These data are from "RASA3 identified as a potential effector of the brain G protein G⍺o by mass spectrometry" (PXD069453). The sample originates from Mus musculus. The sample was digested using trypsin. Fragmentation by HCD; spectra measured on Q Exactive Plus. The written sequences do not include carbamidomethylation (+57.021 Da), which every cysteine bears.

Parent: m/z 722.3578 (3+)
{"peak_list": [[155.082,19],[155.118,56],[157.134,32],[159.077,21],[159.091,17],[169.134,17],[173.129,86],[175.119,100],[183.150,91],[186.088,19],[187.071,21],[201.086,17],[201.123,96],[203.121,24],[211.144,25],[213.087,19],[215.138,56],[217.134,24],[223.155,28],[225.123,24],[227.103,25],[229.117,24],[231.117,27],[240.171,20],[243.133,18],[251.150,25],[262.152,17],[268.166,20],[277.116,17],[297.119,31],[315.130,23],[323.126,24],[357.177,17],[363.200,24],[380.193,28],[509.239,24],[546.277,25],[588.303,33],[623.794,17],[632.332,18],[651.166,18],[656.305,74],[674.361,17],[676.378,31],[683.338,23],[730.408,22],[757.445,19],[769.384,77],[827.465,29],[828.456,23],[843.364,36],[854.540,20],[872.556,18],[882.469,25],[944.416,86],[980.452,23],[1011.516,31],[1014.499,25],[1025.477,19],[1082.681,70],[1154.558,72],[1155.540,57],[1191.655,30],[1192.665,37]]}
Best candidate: (+43.01)-SLHQFLLEPITCHAWNR
Est. probability: 45%
Annotation: 175.119 y1; 944.416 y7; 769.384 b6; 656.305 b5; 1154.558 y9; 843.364 y6; 1011.516 b8; 882.469 b7; 546.277 y4; 509.239 b4; 683.338 y5; 159.091 Imm-W